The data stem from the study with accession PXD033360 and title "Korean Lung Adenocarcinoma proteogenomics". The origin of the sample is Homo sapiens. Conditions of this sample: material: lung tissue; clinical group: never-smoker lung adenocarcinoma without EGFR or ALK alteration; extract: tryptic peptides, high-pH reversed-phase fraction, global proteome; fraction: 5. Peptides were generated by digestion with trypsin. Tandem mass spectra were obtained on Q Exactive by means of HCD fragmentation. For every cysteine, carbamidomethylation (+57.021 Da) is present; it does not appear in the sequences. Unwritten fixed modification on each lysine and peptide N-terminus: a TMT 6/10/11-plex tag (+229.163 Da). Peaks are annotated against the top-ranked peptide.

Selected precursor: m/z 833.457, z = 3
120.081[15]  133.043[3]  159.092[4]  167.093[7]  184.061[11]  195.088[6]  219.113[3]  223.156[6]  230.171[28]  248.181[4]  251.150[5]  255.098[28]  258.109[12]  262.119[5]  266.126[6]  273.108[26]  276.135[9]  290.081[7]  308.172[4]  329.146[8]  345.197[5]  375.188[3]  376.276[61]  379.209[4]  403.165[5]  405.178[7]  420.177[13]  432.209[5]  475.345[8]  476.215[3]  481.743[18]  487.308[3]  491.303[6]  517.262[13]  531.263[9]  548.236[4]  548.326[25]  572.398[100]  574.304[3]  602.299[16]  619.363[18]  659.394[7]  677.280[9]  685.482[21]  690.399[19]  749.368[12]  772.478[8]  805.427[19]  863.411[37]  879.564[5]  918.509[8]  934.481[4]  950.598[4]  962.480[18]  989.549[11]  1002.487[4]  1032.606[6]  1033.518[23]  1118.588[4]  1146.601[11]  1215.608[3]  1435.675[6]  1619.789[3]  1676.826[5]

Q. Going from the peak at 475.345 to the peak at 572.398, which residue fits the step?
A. The gap amounts to 97.053; the matching residue is proline (P) at residue mass 97.053.

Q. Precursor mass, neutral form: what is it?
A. A neutral mass of 2497.349 Da follows from (m/z − 1.00728) × 3.

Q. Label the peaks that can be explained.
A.
* 376.276 = y1 +K
* 475.345 = y2 +V
* 572.398 = y3 +P
* 685.482 = y4 +L
* 879.564 = y6 +GH
* 950.598 = y7 +A
* 345.197 = b1 +D
* 531.263 = b3 +GE
* 602.299 = b4 +A
* 749.368 = b5 +F
* 863.411 = b6 +N
* 962.480 = b7 +V
* 1033.518 = b8 +A
* 1146.601 = b9 +L
* 1435.675 = b11 +CE
* 1619.789 = b13 +LA
* 1676.826 = b14 +G
* 574.304 = a4
* 934.481 = a7
* 167.093 = GH-CO internal
* 195.088 = GH internal
* 219.113 = AF internal
* 223.156 = HL-CO internal
* 251.150 = HL internal
* 258.109 = GEA internal
* 262.119 = FN internal
* 266.126 = AGH internal
* 290.081 = CE internal
* 308.172 = GHL internal
* 379.209 = LAGH internal
* 403.165 = LCE internal
* 405.178 = GEAF internal
* 120.081 = imm F
* 133.043 = imm C(cam)
* 230.171 = tag ion

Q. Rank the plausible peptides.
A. DGEAFNVALCELAGHLPVK (high)